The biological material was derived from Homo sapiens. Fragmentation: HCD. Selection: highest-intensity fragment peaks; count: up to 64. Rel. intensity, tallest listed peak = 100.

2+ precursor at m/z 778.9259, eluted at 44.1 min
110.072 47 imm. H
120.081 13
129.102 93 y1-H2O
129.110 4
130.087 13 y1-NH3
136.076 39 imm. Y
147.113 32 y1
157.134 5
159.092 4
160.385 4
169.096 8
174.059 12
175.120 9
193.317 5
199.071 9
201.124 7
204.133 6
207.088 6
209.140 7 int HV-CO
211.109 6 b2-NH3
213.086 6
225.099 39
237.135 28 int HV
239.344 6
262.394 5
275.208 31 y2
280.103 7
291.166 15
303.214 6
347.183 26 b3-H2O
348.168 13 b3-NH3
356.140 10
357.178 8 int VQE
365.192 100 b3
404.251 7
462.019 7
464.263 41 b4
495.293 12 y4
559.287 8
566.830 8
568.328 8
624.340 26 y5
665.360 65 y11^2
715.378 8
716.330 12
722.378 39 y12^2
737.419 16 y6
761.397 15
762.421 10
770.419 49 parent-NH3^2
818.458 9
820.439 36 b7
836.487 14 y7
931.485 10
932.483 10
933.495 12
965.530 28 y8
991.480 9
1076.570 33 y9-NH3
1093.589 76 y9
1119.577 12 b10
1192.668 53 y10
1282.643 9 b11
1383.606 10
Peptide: LNHVQEVLEGYKK
Estimated confidence: secure
Also possible: nothing close
Theoretical neutral mass: 1555.8358 Da | Precursor neutral mass: 1555.837 Da | Order not fixed by the main ion series: none